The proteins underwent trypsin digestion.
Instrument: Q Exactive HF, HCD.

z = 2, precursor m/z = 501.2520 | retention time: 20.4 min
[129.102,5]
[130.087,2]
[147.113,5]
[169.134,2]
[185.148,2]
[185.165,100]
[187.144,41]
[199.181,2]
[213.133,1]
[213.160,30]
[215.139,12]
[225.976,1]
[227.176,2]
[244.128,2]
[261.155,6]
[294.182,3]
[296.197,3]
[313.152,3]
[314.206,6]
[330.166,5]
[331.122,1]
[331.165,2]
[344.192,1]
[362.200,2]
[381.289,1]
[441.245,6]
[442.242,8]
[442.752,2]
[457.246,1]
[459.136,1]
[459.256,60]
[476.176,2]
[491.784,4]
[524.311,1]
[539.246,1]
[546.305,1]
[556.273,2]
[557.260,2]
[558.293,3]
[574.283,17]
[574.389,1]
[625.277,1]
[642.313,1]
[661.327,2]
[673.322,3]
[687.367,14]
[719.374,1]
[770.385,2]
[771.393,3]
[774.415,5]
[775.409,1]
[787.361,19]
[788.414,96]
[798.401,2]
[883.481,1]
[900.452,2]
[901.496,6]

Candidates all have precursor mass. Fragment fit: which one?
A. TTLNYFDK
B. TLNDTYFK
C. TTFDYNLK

Option B. b and y ions that find a matching peak: 2 for A, 8 for B and 2 for C.

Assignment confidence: 99%
Matched peaks: 147.113: y1, 294.182: y2, 457.246: y3, 558.293: y4, 673.322: y5, 787.361: y6, 900.452: y7, 215.139: b2, 129.102: y1-H2O, 130.087: y1-NH3, 187.144: a2
Probably co-isolated: VITLDPTNK (2+), giving 213.160: b2, 261.155: y2, 314.206: b3, 459.256: y4, 574.283: y5, 687.367: y6, 788.414: y7, 901.496: y8